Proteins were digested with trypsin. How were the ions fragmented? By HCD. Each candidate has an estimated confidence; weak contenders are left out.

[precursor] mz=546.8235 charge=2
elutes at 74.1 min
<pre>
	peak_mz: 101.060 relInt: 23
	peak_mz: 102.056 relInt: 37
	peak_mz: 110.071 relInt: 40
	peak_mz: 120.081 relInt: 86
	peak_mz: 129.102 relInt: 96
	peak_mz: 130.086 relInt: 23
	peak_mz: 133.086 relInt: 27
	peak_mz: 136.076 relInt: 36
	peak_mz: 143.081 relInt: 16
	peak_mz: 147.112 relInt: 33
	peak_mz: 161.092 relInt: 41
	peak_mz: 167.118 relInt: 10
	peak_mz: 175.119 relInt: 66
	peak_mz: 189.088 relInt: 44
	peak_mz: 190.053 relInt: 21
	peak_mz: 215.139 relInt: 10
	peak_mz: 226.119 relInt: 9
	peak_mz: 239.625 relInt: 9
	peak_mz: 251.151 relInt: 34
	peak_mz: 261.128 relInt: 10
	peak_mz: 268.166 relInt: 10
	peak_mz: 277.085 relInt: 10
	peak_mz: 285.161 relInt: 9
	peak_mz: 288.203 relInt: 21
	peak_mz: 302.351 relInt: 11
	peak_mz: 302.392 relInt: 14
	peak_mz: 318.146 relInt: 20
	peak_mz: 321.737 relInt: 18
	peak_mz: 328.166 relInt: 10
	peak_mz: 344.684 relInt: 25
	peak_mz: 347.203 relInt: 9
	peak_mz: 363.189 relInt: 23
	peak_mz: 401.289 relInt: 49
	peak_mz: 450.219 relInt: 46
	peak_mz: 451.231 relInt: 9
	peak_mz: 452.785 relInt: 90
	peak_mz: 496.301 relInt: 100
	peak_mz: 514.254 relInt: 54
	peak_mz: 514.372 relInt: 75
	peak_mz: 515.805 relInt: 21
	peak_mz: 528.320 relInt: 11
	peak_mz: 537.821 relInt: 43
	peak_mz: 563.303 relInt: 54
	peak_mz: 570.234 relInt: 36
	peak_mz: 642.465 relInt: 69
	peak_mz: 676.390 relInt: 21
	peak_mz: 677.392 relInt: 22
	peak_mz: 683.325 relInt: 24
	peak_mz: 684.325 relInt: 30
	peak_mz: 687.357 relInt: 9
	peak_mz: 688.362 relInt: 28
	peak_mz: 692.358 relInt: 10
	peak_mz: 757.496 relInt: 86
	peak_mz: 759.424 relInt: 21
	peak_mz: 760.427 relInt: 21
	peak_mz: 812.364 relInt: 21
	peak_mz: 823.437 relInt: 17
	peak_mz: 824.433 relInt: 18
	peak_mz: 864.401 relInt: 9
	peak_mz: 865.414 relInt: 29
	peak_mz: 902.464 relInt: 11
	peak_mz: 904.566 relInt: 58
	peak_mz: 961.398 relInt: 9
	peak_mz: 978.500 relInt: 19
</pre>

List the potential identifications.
{"TSFDKILLR": "99%"}

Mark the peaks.
175.119: y1 | 288.203: y2 | 401.289: y3 | 514.372: y4 | 642.465: y5 | 321.737: y5^2+ | 757.496: y6 | 904.566: y7 | 452.785: y7^2+ | 496.301: y8^2+ | 189.088: b2 | 692.358: b6 | 318.146: b3-H2O | 161.092: a2 | 537.821: prec-H2O^2+ | 120.081: imm F

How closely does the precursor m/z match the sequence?
Calc. m/z 546.8242, error -1.3 ppm.

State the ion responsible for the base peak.
Assignment for m/z 496.301: y8^2+, i.e. the last 8 residues (SFDKILLR), charge 2+.